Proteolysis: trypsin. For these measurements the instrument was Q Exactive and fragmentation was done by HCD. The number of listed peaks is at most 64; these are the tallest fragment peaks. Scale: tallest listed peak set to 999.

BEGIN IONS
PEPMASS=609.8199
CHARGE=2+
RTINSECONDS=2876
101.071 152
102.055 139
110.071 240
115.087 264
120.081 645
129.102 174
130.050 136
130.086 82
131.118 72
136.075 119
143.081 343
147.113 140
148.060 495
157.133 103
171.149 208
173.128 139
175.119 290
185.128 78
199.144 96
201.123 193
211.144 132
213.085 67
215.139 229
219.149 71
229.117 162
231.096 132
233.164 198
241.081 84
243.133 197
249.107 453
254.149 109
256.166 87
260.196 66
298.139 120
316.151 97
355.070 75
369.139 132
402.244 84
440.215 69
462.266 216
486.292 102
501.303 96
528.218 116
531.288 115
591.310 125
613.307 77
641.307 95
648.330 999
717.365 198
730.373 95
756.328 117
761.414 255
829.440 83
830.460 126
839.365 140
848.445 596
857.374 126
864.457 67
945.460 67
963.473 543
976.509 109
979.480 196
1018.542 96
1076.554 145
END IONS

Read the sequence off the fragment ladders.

Taking the precursor at m/z 609.8199 with its charge of 2+, we get a neutral mass of 1217.625 Da.

y ladder, read from the C-terminal end, beginning with water plus a proton (19.018):
y1 175.119: +156.101 = R
y ion 462.266: +287.147 = a gap that fits M + R (order open)
y ion 591.310: +129.044 = E
y ion 648.330: +57.020 = G
y ion 761.414: +113.084 = L/I
y ion 848.445: +87.031 = S
y ion 963.473: +115.028 = D
y ion 1076.554: +113.081 = L/I
From the last y ion up to MH+: 142.08 = possibly A + A

b series, N-terminal end first, starting from the mass of a proton (1.007):
b2 143.081: +142.074 = possibly A + A
b3 256.166: +113.085 = L/I

Sequence with mass gaps: <142.074>LDSLGE<287.147>R. I and L are not distinguished.

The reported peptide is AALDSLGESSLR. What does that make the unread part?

142.074: AA, 142.074 by calculation
287.147: SSL, 287.148 by calculation
Its calculated mass is 1217.625 Da, and the precursor gives 1217.625.

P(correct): 99%
Ions assigned:
Imm-E 102.055
a2 115.087
b2 143.081
y1 175.119
b3 256.166
y6-NH3 2+ 316.151
b5-H2O 440.215
y4 462.266
y5 591.310
y6 648.330
y7 761.414
y8 848.445
y9-H2O 945.460
y9 963.473
y10 1076.554